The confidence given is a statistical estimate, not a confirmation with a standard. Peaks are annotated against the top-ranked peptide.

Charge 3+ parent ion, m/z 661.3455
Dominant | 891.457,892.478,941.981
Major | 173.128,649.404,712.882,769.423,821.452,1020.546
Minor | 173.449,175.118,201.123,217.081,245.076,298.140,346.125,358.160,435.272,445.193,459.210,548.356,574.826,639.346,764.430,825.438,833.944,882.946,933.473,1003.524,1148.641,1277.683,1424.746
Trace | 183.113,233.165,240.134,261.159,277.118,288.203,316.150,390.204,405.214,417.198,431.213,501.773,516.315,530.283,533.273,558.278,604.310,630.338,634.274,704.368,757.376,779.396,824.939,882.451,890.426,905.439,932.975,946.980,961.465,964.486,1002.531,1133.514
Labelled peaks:
175.118	y1
288.203	y2
435.272	y3
548.356	y4
649.404	y5
764.430	y6
821.452	y7
1020.546	y9
1148.641	y10
574.826	y10²⁺
1277.683	y11
639.346	y11²⁺
1424.746	y12
712.882	y12²⁺
769.423	y13²⁺
833.944	y14²⁺
891.457	y15²⁺
941.981	y16²⁺
201.123	b2
316.150	b3
445.193	b4
558.278	b5
1002.531	y9-H2O
1003.524	y9-NH3
501.773	y9-H2O²⁺
630.338	y11-H2O²⁺
704.368	y12-NH3²⁺
824.939	y14-H2O²⁺
882.451	y15-H2O²⁺
882.946	y15-NH3²⁺
932.975	y16-H2O²⁺
933.473	y16-NH3²⁺
183.113	b2-H2O
298.140	b3-H2O
173.128	a2
417.198	a4
530.283	a5
217.081	internal TD
233.165	internal IF-CO
245.076	internal DE
261.159	internal IF
277.118	internal FE
346.125	internal TDE
358.160	internal DEI
390.204	internal EIF
405.214	internal FEK
459.210	internal TDEI
533.273	internal FEKQ
825.438	y14-H2O²⁺ isotope
Match: VTDEIFEKQAGDTLFLR 0.99
Modifications: none
Monoisotopic mass: 1981.0157 Da
Intensity explained: 84%
Backbone bonds with an ion: 15 of 16
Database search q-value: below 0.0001
From protein: Anaerobic sulfite reductase subunit AsrB (asrB, A0ABV1DC31)
Position in protein: 71-87
Species: Enterocloster hominis

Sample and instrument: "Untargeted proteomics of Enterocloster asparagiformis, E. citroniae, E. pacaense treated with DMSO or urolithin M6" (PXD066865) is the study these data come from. The sample: material: cell lysate; treatment: vehicle (DMSO); time: 4 h. Protease for the digest: trypsin. MS instrument: Orbitrap Fusion.